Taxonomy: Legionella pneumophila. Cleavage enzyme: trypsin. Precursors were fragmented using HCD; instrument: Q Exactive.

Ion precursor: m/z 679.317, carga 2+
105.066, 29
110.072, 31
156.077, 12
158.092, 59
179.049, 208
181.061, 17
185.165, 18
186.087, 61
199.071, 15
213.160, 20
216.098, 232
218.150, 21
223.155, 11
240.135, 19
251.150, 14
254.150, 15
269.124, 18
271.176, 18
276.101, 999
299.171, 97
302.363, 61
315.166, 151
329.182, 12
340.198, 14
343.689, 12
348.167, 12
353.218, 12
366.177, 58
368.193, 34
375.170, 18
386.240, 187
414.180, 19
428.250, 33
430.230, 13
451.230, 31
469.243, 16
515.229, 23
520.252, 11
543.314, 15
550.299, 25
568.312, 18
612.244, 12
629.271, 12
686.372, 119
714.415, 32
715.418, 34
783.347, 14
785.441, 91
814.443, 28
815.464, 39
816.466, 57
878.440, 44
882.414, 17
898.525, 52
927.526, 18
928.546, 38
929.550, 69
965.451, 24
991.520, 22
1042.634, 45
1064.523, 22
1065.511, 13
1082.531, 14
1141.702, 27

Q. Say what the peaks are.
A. 179.05 y1 +C[+57.0215]; 276.10 y2 +P; 375.17 y3 +V; 254.15 b3 +GPV; 414.18 b4 +C[+57.0215]; 515.23 b5 +T; 783.35 b8 +PGN; 882.41 b9 +V; 1082.53 b11 +TV; 965.45 b10-H2O; 1064.52 b11-H2O; 1065.51 b11-NH3; 269.12 int. PGN; 315.17 int. NVT; 368.19 int. PGNV; 469.24 int. PGNVT; 568.31 int. PGNVTV

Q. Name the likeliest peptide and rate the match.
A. GPVC[+57.0215]TPGNVTVPC[+57.0215] [confident, 99%]